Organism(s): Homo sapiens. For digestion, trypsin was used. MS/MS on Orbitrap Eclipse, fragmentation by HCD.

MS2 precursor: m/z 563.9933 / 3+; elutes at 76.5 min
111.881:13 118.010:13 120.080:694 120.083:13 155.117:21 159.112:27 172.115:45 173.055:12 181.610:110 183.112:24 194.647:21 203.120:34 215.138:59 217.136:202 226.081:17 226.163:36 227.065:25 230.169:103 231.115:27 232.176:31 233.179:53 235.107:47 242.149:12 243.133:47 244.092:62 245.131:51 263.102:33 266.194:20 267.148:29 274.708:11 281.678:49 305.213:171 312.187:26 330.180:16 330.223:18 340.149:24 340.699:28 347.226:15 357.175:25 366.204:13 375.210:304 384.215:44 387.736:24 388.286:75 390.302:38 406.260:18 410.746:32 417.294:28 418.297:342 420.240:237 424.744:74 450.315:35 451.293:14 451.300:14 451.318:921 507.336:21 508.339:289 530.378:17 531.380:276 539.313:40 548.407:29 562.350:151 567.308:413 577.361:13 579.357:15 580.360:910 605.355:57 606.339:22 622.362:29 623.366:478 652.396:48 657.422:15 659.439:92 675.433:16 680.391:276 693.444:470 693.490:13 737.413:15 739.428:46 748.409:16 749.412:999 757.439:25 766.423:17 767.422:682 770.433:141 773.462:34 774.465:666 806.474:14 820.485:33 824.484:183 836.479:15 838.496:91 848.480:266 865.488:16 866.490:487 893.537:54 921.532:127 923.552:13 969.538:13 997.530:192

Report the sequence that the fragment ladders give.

Precursor m/z 563.9933 at 3+ works out to 1688.958 Da neutral mass.

The y ions, taken from the C-terminus, build up from water plus a proton (19.018):
y1 451.318: +432.300 = K(+304.21)
y2 580.360: +129.042 = E
y3 693.444: +113.084 = L/I
y4 824.484: +131.040 = M
y5 923.552: +99.068 = V
Delta (MH+ - last y): 766.41 = an unresolved gap

Start at 1.007 (a proton) and follow the b series from the N-terminus:
b1 420.240: +419.233 = D with the terminal +304.21
b2 567.308: +147.068 = F
b3 680.391: +113.083 = L/I
b4 767.422: +87.031 = S
b5 866.490: +99.068 = V
b6 997.530: +131.040 = M
Step from the last b ion to MH+ less water: 674.42 = an unresolved gap

The peptide matched here is [TMTpro]-DFLSVMLEK[TMTpro]; its mass is calculated as 1688.967 Da. The masses do not tell L from I, so that choice is not read from the ladders.

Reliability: firm, 99%
Fragment annotation: [(451.318, "y(1) +K[TMTpro]"), (226.163, "y(1)++"), (580.360, "y(2) +E"), (693.444, "y(3) +L"), (347.226, "y(3)++"), (824.484, "y(4) +M"), (923.552, "y(5) +V"), (420.240, "b(1) +[TMTpro]-D"), (567.308, "b(2) +F"), (680.391, "b(3) +L"), (767.422, "b(4) +S"), (866.490, "b(5) +V"), (997.530, "b(6) +M"), (562.350, "y(2)-H2O"), (281.678, "y(2)-H2O++"), (675.433, "y(3)-H2O"), (806.474, "y(4)-H2O"), (749.412, "b(4)-H2O"), (848.480, "b(5)-H2O"), (539.313, "a(2)"), (652.396, "a(3)"), (739.428, "a(4)"), (838.496, "a(5)"), (969.538, "a(6)"), (203.120, "internal VM-CO"), (215.138, "internal LE-CO"), (217.136, "internal ML-CO"), (231.115, "internal VM"), (243.133, "internal LE"), (245.131, "internal ML"), (120.080, "imm F"), (305.213, "cleaved tag")]